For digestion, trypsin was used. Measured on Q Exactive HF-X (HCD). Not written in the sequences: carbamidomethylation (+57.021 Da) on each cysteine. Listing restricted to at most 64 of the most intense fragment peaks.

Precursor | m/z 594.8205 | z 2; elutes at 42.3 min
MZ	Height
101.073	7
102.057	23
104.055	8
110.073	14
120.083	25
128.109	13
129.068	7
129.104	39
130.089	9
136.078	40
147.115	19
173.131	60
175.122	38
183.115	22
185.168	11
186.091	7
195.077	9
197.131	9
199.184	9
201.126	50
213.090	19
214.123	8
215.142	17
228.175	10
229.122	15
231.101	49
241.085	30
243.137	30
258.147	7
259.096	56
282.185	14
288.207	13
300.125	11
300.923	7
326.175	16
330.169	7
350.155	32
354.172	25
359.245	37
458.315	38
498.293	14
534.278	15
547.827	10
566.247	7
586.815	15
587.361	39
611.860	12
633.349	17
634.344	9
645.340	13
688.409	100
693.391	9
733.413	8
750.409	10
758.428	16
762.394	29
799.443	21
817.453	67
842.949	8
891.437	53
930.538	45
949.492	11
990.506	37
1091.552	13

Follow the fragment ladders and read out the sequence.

Precursor neutral mass is 1187.626 Da (m/z 594.8205, charge state 2+).

For the y series, read from the C-terminus and start from water plus a proton (19.018):
y1 175.122: +156.104 = R
y2 288.207: +113.085 = L/I
y3 359.245: +71.038 = A
y4 458.315: +99.070 = V
y5 587.361: +129.046 = E
y6 688.409: +101.048 = T
y7 817.453: +129.044 = E
y8 930.538: +113.085 = L/I
From: last y ion; to: whole peptide (MH+); difference: 258.10 = possibly E + E

Result: <gap 258.10>LETEVALR, incomplete where a mass is shown. I and L are not distinguished.

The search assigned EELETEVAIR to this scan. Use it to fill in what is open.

EE accounts for the 258.10 gap (calc. 258.085).
Whole peptide: calculated 1187.603 Da, measured 1187.626.

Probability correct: 0.99
Assignments:
ion	m/z
y1	175.122
y2	288.207
y3	359.245
y4	458.315
y5	587.361
y6	688.409
y7	817.453
y8	930.538
b2	259.096
y7-H2O	799.443
b2-H2O	241.085
b3-H2O	354.172
a1	102.057
a2	231.101
EL-CO internal	215.142
EV internal	229.122
EL internal	243.137
TEV internal	330.169
Another precursor seems to contribute: VTVEEVNAAMK [z=2] - y1 147.115, b2 201.126, y5 534.278, y6 633.349, y7 762.394, y8 891.437, y9 990.506, y10 1091.552